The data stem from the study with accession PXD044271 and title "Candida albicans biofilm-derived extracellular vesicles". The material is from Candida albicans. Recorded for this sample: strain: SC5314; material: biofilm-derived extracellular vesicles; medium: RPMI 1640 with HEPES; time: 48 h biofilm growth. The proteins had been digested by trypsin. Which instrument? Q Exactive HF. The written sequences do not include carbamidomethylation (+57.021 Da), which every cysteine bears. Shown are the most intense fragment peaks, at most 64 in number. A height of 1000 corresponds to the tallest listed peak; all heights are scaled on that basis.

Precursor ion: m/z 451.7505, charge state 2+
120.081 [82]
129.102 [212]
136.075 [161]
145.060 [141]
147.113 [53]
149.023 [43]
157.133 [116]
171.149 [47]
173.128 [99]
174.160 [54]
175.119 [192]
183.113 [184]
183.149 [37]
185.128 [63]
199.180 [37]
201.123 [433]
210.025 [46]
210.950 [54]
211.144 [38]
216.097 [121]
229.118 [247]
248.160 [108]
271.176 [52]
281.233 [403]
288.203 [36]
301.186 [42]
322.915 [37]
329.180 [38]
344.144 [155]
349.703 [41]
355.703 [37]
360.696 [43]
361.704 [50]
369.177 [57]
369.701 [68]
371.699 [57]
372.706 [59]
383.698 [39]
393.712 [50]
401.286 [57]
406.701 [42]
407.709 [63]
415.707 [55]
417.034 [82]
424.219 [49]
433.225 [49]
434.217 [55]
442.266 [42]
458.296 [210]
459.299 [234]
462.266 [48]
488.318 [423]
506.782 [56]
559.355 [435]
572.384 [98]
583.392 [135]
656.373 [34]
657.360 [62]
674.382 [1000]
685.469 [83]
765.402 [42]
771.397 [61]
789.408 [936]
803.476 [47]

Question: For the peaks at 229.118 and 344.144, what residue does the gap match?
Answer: A gap of 115.026 fits aspartate (D), residue mass 115.027.

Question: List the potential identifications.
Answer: LDDASLLR
Posterior probability: 0.99

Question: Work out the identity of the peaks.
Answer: 175.119 = y1; 201.123 = a2; 229.118 = b2; 271.176 = y2-NH3; 288.203 = y2; 329.180 = y6-NH3++; 344.144 = b3; 401.286 = y3; 488.318 = y4; 559.355 = y5; 656.373 = y6-H2O; 657.360 = y6-NH3; 674.382 = y6; 771.397 = y7-H2O; 789.408 = y7

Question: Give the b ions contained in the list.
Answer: b2 and b3.